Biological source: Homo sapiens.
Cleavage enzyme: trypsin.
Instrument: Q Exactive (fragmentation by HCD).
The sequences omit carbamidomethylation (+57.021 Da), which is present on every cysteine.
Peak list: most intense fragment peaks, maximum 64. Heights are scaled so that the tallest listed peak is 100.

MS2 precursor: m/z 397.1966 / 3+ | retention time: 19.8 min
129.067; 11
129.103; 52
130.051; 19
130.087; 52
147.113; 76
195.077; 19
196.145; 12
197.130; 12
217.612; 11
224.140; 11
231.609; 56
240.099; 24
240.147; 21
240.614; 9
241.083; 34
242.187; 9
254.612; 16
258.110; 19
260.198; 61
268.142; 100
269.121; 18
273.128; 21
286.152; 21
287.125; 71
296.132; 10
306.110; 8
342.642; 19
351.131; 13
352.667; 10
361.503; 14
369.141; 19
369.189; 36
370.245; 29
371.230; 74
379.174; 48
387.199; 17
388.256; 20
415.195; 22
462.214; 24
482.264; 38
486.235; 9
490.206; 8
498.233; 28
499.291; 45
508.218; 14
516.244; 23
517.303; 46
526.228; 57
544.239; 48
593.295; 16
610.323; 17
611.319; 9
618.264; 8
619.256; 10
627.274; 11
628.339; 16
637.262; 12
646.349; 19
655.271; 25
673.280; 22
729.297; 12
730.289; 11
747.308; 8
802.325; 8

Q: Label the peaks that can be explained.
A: 147.113 is y1, 260.198 is y2, 388.256 is y3, 517.303 is y4, 646.349 is y5, 286.152 is b2, 415.195 is b3, 544.239 is b4, 673.280 is b5, 802.325 is b6, 129.103 is y1-H2O, 130.087 is y1-NH3, 242.187 is y2-H2O, 370.245 is y3-H2O, 371.230 is y3-NH3, 499.291 is y4-H2O, 268.142 is b2-H2O, 526.228 is b4-H2O, 655.271 is b5-H2O, 387.199 is a3, 516.244 is a4, 240.099 is int EQ-H2O, 258.110 is int EQ

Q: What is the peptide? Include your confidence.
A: EREEEEQLK
ID confidence: high, 99%